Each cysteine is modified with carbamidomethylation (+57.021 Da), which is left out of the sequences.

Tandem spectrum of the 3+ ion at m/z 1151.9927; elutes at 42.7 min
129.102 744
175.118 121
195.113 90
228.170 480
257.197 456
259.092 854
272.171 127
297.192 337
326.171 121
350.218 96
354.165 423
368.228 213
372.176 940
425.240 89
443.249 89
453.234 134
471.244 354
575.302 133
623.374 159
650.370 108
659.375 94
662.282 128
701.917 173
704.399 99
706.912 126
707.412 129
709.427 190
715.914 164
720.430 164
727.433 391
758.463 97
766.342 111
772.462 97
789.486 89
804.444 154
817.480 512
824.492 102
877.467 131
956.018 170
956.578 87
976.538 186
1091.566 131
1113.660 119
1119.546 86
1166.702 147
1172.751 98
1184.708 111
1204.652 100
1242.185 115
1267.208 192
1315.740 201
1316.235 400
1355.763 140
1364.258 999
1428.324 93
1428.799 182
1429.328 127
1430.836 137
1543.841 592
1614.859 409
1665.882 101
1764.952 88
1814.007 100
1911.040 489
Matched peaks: y(5) 575.302 | y(8) +SSK 877.467 | y(9) +V 976.538 | y(10) +D 1091.566 | y(11) +I 1204.652 | y(14) +PEI 1543.841 | y(15) +A 1614.859 | y(17) +AK 1814.007 | y(18) +P 1911.040 | y(18)++ 956.018 | y(24)++ 1267.208 | y(25)++ +P 1315.740 | y(26)++ +P 1364.258 | y(27)++ +K 1428.324 | b(2) +EE 259.092 | b(3) +I 372.176 | b(4) +V 471.244 | b(6) +KK 727.433 | b(7) +P 824.492 | b(12)++ 659.375 | b(13) +L 1430.836 | b(13)++ 715.914 | b(14)++ +I 772.462 | y(1)-H2O 129.102 | y(2)-H2O 228.170 | y(26)-NH3++ 1355.763 | b(3)-H2O 354.165 | b(4)-H2O 453.234 | b(6)-H2O 709.427 | b(12)-H2O++ 650.370 | b(13)-H2O++ 706.912 | b(13)-NH3++ 707.412 | a(4) 443.249 | internal-PP 195.113 | internal-KK 257.197 | internal-PAK 297.192 | internal-PAKA 368.228 | internal-PPTTLI 623.374 | y(25)++ isotope 1316.235
Leading candidate: EEIVKKPPPPTTLIPAKAPEIIDVSSKAEEVK, confident
Calculated mass: 3452.9382 Da
Mass error: +5.2 ppm
Intensity explained: 77%
Bond coverage: 18 of 31
Taxon: Homo sapiens
Measured neutral mass: 3452.956 Da
Order taken from the database: P9-T12, A16-K17, P19-I21, S25-K27, A28-K32

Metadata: Derived from Homo sapiens. Sample details: clinical group: histologically normal; time: fetal; material: heart; extract: basic reversed-phase peptide fractionation; method: basic reversed-phase fractionation, LTQ Orbitrap Elite; fraction: 12. The enzyme used for digestion was trypsin. Fragmented by HCD.